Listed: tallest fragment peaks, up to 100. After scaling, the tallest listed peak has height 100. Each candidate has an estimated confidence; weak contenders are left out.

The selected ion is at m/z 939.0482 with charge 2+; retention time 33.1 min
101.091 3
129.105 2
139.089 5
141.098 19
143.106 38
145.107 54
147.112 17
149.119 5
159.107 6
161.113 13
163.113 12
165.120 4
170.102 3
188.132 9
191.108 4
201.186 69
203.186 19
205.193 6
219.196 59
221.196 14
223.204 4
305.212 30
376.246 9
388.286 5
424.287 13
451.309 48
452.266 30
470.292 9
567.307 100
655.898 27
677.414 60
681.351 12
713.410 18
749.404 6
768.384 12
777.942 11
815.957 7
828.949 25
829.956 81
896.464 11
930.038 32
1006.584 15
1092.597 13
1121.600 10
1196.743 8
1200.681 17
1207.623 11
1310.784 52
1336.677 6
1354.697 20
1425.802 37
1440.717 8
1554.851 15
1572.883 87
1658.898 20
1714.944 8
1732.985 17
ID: (itraq8)-FN(deam)NSK(itraq8)PEK(itraq8) - secure, 98%
Cleavages seen: 5 of 7
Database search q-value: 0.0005
Observed mass: 1876.082 Da
Matched peaks:
- 305.212: cleaved tag
- 424.287: a1
- 567.307: b2
- 655.898: y6 2+
- 677.414: y3
- 681.351: b3
- 713.410: y7 2+
- 749.404: internal N(deam)NSK(itraq8)
- 768.384: b4
- 930.038: precursor-H2O 2+
- 1196.743: y5
- 1200.681: b5
- 1310.784: y6
- 1425.802: y7

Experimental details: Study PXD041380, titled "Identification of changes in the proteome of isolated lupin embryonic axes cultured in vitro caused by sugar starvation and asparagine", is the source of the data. Organisms in this study: Lupinus albus and Lupinus mutabilis. The study asks how sugar starvation and asparagine feeding change the proteome of lupin embryonic axes, with a focus on lipid breakdown, peroxisomes and autophagy. Embryonic axes of white lupin and Andean lupin were isolated from imbibed seeds and cultured for 96 h in the dark on Heller medium with or without 60 mM sucrose, each with or without 35 mM asparagine. Proteins were compared by multiplexed iTRAQ labelling in three independent experiments. Cleavage enzyme: trypsin. MS used: Q Exactive.